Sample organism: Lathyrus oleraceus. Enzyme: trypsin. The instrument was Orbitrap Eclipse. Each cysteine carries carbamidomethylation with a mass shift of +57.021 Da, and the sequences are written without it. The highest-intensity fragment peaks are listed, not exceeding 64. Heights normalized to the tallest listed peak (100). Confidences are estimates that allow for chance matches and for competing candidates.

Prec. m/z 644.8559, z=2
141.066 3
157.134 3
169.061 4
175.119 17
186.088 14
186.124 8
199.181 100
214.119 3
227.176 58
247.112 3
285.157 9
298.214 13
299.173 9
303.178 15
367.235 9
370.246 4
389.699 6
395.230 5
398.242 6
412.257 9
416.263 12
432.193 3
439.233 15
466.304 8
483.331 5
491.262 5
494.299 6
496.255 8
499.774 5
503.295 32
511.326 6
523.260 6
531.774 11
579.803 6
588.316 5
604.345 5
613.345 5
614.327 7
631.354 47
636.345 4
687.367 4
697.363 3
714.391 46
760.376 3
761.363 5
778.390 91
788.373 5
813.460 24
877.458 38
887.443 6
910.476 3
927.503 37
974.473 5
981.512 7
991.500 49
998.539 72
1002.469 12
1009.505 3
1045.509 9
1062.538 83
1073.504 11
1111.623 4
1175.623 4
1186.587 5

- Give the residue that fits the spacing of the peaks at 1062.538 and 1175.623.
  Gap: 113.085 | Match: leucine or isoleucine (L/I) | Residue mass: 113.084

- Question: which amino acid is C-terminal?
  Arginine, symbol R.

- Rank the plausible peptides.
  #1 LLANVM[Oxidation]QSLQR: 0.99

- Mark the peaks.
  y1 = 175.119; int AN = 186.088; int NV-CO = 186.124; a2 = 199.181; int NV = 214.119; b2 = 227.176; int VM[Oxidation] = 247.112; int ANV = 285.157; b3 = 298.214; int LAN = 299.173; y2 = 303.178; y6^2+ = 389.699; b4-NH3 = 395.230; int LANV = 398.242; b4 = 412.257; y3 = 416.263; int ANVM[Oxidation] = 432.193; y7^2+ = 439.233; a5 = 483.331; b5-NH3 = 494.299; y8^2+ = 496.255; y9-CH4SO^2+ = 499.774; y4 = 503.295; b5 = 511.326; y9-NH3^2+ = 523.260; y9^2+ = 531.774; y10-NH3^2+ = 579.803; y10^2+ = 588.316; y5-H2O = 613.345; y5-NH3 = 614.327; y5 = 631.354; precursor-NH3^2+ = 636.345; y6-CH4SO = 714.391; y6-H2O = 760.376; y6-NH3 = 761.363; y6 = 778.390; y7-CH4SO = 813.460; y7 = 877.458; y8-CH4SO = 927.503; y8-NH3 = 974.473; y8 = 991.500; y9-CH4SO = 998.539; y9-NH3 = 1045.509; y9 = 1062.538; y10-CH4SO = 1111.623; y10 = 1175.623

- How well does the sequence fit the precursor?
  Computed m/z 644.8557, giving +0.3 ppm error.